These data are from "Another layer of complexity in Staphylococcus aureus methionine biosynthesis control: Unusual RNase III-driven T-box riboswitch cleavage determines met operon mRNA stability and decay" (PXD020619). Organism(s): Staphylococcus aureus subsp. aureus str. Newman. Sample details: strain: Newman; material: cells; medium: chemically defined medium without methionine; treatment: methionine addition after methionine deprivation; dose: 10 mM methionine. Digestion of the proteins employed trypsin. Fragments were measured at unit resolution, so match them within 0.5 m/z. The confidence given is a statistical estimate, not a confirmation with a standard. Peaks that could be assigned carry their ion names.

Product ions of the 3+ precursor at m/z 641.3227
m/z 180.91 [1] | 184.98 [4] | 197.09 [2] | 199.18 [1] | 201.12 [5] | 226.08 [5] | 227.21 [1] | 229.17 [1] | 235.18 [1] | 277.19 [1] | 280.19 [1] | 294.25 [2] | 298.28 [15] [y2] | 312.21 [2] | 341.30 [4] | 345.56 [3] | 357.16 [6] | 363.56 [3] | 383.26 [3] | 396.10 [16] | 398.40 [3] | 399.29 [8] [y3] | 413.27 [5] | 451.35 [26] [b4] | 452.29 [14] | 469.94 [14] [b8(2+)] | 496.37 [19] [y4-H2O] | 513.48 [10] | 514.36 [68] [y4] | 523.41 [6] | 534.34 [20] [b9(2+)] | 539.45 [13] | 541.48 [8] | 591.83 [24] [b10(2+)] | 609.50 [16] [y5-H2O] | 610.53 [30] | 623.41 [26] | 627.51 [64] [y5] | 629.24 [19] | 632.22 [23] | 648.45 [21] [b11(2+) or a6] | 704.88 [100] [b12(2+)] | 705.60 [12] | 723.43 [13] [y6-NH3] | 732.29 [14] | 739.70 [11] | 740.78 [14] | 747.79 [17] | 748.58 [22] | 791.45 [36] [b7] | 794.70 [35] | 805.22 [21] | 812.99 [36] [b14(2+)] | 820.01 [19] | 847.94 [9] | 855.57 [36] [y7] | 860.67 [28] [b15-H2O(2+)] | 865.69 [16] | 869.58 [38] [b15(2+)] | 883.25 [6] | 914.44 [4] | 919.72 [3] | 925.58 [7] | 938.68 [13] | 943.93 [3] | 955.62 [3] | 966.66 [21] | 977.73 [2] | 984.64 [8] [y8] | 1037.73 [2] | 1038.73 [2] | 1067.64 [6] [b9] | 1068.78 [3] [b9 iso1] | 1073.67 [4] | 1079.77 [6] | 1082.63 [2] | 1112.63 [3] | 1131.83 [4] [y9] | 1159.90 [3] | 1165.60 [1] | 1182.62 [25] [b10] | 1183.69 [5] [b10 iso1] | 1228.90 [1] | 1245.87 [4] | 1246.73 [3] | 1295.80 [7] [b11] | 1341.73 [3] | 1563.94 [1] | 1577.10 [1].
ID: HAELPQDFEDLLDTIR[+10.0083] [almost certain]
Modifications: a heavy SILAC label on R16
Calculated monoisotopic mass: 1920.9457 Da
Mass error: +0.3 ppm
Cleavages seen: 10 of 15
Protein: Pseudouridine synthase (NWMN_1108, A0A0H3K874)
Species: Staphylococcus aureus
Order not shown by the fragments: H1-L4, P5-D7